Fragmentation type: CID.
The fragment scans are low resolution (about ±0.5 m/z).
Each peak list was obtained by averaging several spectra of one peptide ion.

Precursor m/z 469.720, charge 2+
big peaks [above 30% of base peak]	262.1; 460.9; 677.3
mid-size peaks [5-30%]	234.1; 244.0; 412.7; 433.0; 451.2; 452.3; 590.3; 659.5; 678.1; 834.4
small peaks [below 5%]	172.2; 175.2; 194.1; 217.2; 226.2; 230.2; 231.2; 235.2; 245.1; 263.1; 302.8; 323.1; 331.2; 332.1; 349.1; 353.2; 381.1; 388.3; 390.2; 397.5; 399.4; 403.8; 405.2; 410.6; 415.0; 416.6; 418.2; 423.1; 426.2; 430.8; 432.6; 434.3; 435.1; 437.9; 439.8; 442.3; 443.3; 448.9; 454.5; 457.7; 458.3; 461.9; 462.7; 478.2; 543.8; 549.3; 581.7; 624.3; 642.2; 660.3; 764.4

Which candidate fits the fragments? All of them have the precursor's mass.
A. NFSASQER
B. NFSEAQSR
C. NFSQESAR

B, peptide NFSEAQSR. Per candidate, the matched b and y ions number 8 for A, 12 for B and 9 for C.

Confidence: high
Fragment assignments: y1 at 175.2, a2 at 234.1, b2-H2O at 244.0, y2 or b2 at 262.1, b3-H2O at 331.2, b3 at 349.1, y3 at 390.2, y7 2+ at 412.7, y4-H2O at 443.3, precursor-H2O 2+ at 460.9, b5 at 549.3, y5 at 590.3, y6 at 677.3